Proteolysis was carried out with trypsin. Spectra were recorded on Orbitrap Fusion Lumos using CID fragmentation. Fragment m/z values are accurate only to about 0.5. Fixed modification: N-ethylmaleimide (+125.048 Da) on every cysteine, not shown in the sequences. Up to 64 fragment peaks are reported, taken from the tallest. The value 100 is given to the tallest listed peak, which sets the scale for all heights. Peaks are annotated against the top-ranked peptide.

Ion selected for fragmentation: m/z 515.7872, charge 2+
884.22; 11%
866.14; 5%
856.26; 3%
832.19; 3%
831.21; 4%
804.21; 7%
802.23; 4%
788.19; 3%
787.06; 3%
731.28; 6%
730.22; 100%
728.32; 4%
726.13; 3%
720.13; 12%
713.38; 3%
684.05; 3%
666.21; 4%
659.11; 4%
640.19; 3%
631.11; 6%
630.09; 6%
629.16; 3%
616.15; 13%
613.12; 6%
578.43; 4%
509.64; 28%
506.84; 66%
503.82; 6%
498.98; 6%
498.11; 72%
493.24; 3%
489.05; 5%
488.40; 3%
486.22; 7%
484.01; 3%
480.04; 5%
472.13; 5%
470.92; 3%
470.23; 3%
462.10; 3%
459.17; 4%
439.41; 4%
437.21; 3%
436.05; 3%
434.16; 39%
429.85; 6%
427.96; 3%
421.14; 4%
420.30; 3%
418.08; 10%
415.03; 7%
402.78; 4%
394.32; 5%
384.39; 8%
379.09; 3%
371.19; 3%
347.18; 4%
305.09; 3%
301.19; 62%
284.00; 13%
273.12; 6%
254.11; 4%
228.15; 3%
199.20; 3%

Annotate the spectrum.
y3 +SIK 347.18, y4 +A 418.08, y6 +VV 616.15, y7 +N 730.22, y8++ +H 434.16, b2 +YH 301.19, b3 +N 415.03, b5 +VV 613.12, b6 +A 684.05, b8 +SI 884.22, b2-NH3 284.00, b6-H2O 666.21, a2 273.12, precursor-H2O++ 506.84, y7 13C 731.28

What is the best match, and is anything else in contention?
YHNVVASIK (confidence 0.99)

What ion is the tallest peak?
Assignment for m/z 730.22: y7, i.e. the last 7 residues (NVVASIK), charge 1+.

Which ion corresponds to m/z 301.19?
At m/z 301.19: b2, corresponding to the first 2 residues (YH), charge 1+.